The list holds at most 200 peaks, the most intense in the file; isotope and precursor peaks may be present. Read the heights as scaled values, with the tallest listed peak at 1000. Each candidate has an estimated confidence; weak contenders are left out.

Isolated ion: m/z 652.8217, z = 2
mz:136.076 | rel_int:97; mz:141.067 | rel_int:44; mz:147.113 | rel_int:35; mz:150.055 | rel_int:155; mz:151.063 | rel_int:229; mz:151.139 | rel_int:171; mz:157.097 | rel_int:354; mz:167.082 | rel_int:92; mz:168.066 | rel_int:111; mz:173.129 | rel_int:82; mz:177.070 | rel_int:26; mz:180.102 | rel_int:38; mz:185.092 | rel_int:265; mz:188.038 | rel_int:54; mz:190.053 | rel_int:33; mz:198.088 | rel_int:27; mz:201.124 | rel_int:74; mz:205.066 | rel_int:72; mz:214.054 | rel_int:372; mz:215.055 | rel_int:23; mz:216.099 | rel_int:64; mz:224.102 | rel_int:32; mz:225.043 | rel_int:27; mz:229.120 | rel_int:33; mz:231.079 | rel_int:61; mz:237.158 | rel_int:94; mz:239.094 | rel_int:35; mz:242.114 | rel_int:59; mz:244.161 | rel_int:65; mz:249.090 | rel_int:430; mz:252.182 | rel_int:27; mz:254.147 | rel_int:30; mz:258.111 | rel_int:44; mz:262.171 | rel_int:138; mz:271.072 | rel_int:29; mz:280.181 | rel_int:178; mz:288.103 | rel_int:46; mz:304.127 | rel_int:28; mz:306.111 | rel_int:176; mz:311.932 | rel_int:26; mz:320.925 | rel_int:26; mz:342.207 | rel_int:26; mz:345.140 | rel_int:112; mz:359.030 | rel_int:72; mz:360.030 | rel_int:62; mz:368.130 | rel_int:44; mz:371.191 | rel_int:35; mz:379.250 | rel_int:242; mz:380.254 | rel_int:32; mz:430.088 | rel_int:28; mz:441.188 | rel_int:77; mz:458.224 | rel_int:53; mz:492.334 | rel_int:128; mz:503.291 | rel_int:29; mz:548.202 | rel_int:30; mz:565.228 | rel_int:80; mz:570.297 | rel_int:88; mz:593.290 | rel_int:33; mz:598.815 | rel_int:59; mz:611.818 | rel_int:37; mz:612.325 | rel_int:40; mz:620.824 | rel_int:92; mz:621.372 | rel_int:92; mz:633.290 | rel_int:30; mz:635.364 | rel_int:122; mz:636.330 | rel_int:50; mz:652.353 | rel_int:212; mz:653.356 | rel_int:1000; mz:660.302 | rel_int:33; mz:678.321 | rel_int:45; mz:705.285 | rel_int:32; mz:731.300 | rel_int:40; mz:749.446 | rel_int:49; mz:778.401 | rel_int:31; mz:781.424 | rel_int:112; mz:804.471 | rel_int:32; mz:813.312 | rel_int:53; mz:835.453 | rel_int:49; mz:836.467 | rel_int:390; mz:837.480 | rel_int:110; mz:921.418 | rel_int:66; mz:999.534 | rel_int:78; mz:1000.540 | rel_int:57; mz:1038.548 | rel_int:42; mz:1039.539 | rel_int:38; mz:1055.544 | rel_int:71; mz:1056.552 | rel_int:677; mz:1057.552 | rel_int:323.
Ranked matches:
1. TM[+15.9949]GYSQEIVEK[+4.0251] - 99%
Mods: oxidation on M2 and a SILAC label on K11; Chemical formula: C55H85[2H]4N13O21S; Precursor error: +1.6 ppm; Matched intensity: 49%; Bonds covered: 9 of 10; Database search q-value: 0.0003; From protein: NEDD4-binding protein 1 (N4BP1, O75113); Protein positions: 356-366; Order not fixed by the main ion series: T1-M2
Peak assignments: imm Y 136.08; y1 151.14; internal-M[+15.9949]G-CO 177.07; b2-CH4SO 185.09; internal-SQ-H2O 198.09; internal-VE-CO 201.12; internal-M[+15.9949]G 205.07; internal-SQ 216.10; internal-VE 229.12; b2-H2O 231.08; b3-CH4SO 242.11; b2 249.09; internal-QE 258.11; y2-H2O 262.17; y2 280.18; b3-H2O 288.10; b3 306.11; internal-SQE 345.14; internal-M[+15.9949]GY 368.13; internal-QEI 371.19; y3 379.25; y3 iso1 380.25; internal-SQEI 458.22; y4 492.33; y10-H2O++ 593.29; parent-CH4SO++ 620.82; y5 621.37; y6 749.45; b7 813.31; y7 836.47; y8 999.53; y8 iso1 1000.54; y9-H2O 1038.55; y9 1056.55; y9 iso1 1057.55

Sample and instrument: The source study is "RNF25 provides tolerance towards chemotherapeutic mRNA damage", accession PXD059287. The sample was sourced from Homo sapiens. Conditions of this sample: strain: HAP1; material: cells; dose: 5 µM; time: 4 hours; extract: diGly (ubiquitin remnant) peptide enrichment. Proteins were subjected to digestion with trypsin. Tandem mass spectra were obtained on Q Exactive Plus by means of HCD fragmentation.